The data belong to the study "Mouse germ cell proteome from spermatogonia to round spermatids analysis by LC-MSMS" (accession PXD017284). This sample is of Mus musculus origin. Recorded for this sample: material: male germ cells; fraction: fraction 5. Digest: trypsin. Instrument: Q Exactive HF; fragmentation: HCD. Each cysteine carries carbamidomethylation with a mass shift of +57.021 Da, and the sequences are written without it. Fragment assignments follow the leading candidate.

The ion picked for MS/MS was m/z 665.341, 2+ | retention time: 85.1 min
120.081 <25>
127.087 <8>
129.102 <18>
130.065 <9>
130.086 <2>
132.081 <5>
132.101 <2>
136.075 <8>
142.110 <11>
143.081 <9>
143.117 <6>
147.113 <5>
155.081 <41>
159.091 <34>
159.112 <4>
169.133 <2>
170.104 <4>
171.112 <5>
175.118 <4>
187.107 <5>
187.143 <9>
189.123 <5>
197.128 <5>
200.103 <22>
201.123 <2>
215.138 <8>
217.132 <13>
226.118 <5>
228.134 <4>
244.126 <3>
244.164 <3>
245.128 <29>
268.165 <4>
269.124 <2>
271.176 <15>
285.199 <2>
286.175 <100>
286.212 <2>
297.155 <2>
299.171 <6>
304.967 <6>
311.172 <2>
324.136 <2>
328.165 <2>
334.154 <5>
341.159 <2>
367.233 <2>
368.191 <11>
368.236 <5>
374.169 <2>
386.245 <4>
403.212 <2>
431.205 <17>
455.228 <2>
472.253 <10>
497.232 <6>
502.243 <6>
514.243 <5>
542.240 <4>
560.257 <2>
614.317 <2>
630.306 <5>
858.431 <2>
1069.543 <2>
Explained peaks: y1 +L 132.101 | y2 +G 189.123 | y3 +P 286.175 | y4 +W 472.253 | b2 +AA 143.081 | b3 +G 200.103 | b4 +V 299.171 | b7 +SVE 614.317 | b9 +PF 858.431 | y2-H2O 171.112 | y3-H2O 268.165 | b5-H2O 368.191 | a4 271.176 | internal PG-CO 127.087 | internal PG 155.081 | internal VS-CO 159.112 | internal VS 187.107 | internal PF-CO 217.132 | internal AGV 228.134 | internal PF 245.128 | internal FW 334.154 | internal WPG 341.159 | internal EPF 374.169 | internal PFW 431.205 | immonium F 120.081 | immonium W 159.091
Ranked matches:
  AAGVSVEPFWPGL: 99%
Modified residues: none | Intensity explained: 69% | Organism: Mus musculus | Neutral mass: 1328.667 Da